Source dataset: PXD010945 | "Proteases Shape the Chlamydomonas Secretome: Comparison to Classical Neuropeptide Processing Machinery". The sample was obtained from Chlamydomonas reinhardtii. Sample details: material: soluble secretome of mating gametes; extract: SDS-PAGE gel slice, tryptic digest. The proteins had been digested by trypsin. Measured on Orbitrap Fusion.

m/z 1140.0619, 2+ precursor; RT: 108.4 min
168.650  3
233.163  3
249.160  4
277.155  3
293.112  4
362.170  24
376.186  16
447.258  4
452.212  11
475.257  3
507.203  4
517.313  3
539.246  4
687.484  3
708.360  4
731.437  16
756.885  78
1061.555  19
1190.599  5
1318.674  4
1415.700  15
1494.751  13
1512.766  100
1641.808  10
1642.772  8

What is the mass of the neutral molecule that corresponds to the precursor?
2278.109 Da. Working: subtract the proton mass 1.00728 from the m/z, then multiply by 2.

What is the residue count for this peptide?
Peptide length = 20 residues.

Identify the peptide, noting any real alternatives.
VDFIYEPPQEGSADTLTLQR, probability 0.99

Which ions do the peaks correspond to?
249.160 = int. IY-CO, 277.155 = int. IY, 293.112 = int. YE, 362.170 = b3, 376.186 = int. DFI, 447.258 = a4, 452.212 = int. EPPQ, 475.257 = b4, 517.313 = y4, 539.246 = int. DFIY, 708.360 = y13(2+), 731.437 = y6, 756.885 = y14(2+), 1061.555 = y10, 1190.599 = y11, 1318.674 = y12, 1415.700 = y13, 1494.751 = y14-H2O, 1512.766 = y14, 1641.808 = y15

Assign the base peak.
m/z 1512.766 is due to y14, that is, the last 14 residues (PPQEGSADTLTLQR), charge 1+.

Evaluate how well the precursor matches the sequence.
The calculated m/z is 1140.0631, so the error is -1.1 ppm.

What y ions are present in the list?
y4, y6, y10, y11, y12, y13, y14 and y15.

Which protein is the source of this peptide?
Ammonium transporter (CHLRE_06g293051v5, A0A2K3DQF8), residues 531 to 550.